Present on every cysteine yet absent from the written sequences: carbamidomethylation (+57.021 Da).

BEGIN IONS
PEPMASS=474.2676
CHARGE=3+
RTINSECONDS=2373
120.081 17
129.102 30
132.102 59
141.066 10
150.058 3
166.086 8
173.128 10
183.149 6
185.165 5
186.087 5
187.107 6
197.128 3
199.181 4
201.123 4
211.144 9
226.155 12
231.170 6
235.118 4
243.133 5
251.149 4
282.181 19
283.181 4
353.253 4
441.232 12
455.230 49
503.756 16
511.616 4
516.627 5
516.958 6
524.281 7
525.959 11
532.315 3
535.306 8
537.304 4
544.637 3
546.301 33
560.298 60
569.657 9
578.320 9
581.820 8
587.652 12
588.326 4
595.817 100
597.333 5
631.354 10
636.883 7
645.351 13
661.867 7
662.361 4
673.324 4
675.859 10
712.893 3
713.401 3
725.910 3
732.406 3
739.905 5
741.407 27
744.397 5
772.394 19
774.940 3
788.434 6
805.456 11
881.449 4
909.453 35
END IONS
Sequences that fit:
- VRDSSQVHPLAVL (secure, 99%)
Mods: none; Precursor mass error: -1.7 ppm; Bond coverage: 7 of 12; Protein: ATP-dependent RNA helicase DHX30 (DHX30, Q7L2E3); Protein positions: 1088-1100; Neutral mass: 1419.781 Da
Fragment annotation: b_2-NH3^2 120.081; y_1 132.102; internal PL-CO 183.149; internal PL 211.144; y_2 231.170; internal HP 235.118; internal PLA 282.181; b_8^2 455.230; b_9^2 503.756; b_10^2 560.298; b_11^2 595.817; b_12^2 645.351; b_6 673.324; a_7 744.397; b_7 772.394; b_8 909.453

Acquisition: The sample is from Homo sapiens. Anti-HA immunoprecipitation from HEK 293T cells; S-trap digestion with chymotrypsin, reduction and alkylation, Oasis HLB cleanup; nanoAcquity nanoLC on Q Exactive Plus, DDA Top10; Proteome Discoverer search for arginine methylation. The sample: strain: HEK 293T; extract: chymotrypsin digest. Proteolytic enzyme: chymotrypsin. Ion dissociation was performed by HCD.